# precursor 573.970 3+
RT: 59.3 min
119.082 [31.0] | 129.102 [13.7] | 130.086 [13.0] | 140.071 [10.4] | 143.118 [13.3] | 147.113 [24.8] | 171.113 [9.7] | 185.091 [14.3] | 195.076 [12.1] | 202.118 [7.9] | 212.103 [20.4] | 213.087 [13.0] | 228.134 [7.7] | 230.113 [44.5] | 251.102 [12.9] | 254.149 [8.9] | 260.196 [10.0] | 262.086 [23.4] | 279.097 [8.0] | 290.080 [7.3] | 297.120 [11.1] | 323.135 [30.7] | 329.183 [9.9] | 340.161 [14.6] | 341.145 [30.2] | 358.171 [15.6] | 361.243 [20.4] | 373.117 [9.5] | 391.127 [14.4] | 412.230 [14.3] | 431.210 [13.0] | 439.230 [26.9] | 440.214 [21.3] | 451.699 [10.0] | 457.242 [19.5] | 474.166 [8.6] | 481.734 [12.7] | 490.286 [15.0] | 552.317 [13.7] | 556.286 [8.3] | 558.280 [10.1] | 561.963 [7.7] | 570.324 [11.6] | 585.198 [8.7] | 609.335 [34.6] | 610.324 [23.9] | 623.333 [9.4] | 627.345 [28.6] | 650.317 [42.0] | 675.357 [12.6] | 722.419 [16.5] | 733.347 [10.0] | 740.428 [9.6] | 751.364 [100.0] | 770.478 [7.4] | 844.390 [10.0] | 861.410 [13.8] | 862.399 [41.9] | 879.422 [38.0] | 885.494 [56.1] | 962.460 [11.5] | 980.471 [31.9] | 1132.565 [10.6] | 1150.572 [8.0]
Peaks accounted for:
- 147.113: y1
- 260.196: y2
- 361.243: y3
- 490.286: y4
- 650.317: y5
- 751.364: y6
- 879.422: y7
- 440.214: y7 2+
- 980.471: y8
- 1150.572: y10
- 230.113: b2
- 358.171: b3
- 457.242: b4
- 570.324: b5
- 627.345: b6
- 740.428: b7
- 129.102: y1-H2O
- 130.086: y1-NH3
- 733.347: y6-H2O
- 861.410: y7-H2O
- 862.399: y7-NH3
- 431.210: y7-H2O 2+
- 962.460: y8-H2O
- 481.734: y8-H2O 2+
- 1132.565: y10-H2O
- 623.333: y11-H2O 2+
- 212.103: b2-H2O
- 213.087: b2-NH3
- 340.161: b3-H2O
- 341.145: b3-NH3
- 439.230: b4-H2O
- 552.317: b5-H2O
- 609.335: b6-H2O
- 610.324: b6-NH3
- 722.419: b7-H2O
- 202.118: a2
- 143.118: int. LG-CO
- 171.113: int. LG
- 228.134: int. QV
- 262.086: int. TC(cam)
- 290.080: int. C(cam)E
- 329.183: int. TQV
- 373.117: int. TC(cam)E-H2O
- 391.127: int. TC(cam)E
What it could be:
1. QTQVLGLTQTC(cam)ETLK (99%)
PTMs: carbamidomethylation on C11
Monoisotopic mass: 1718.8873 Da
Source protein: Integrin alpha-M (ITGAM, P11215)
Measured neutral mass: 1718.888 Da
Residues the ladder does not order: Q1-T2

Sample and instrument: Sample species: Homo sapiens. The study asks which proteins human primary monocyte-derived macrophages secrete in extracellular vesicles during influenza A virus infection. Vesicles were isolated from macrophage culture supernatants and analysed by LC-MS/MS. Conditions of this sample: material: extracellular vesicles from monocyte-derived macrophages. Proteins were cut into peptides with trypsin. Fragmentation was carried out by HCD.